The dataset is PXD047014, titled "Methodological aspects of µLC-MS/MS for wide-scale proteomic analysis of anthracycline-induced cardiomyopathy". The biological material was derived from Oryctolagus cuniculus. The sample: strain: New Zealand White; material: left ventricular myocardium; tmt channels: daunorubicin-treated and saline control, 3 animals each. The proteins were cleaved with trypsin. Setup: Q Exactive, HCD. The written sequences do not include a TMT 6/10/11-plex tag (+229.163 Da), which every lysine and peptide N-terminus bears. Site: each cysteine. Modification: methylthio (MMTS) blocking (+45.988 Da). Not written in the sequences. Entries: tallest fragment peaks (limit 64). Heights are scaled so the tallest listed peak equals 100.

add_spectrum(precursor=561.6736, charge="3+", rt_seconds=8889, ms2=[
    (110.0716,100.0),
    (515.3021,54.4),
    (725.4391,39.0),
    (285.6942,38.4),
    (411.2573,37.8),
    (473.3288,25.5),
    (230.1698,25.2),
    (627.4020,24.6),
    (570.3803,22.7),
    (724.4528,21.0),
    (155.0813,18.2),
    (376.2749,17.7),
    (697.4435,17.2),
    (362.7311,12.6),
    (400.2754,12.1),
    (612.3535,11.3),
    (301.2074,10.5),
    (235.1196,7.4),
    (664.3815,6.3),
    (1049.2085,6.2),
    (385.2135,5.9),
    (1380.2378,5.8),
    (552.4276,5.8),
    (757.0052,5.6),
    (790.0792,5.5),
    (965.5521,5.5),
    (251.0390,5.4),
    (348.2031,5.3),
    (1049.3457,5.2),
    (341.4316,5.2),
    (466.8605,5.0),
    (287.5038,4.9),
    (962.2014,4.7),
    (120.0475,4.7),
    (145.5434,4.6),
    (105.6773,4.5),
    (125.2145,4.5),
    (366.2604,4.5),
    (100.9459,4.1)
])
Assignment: AVDPLHPPGPPK
Assignment confidence: firm
Next best: none
Modified residues: only the fixed ones; Calculated monoisotopic mass: 1681.9921 Da; Error: +4.1 ppm; Backbone bonds with an ion: 11 of 11; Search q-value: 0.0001; From protein: Titin (A0A5F9CAU8); Neutral mass: 1681.999 Da
Peaks accounted for:
376.2749 y1
473.3288 y2
570.3803 y3
285.6942 y3^2
627.4020 y4
724.4528 y5
362.7311 y5^2
411.2573 y6^2
301.2074 b1
400.2754 b2
515.3021 b3
612.3535 b4
725.4391 b5
697.4435 a5
155.0813 int. PG
235.1196 int. HP
348.2031 int. PLH
110.0716 immonium H
230.1698 tag ion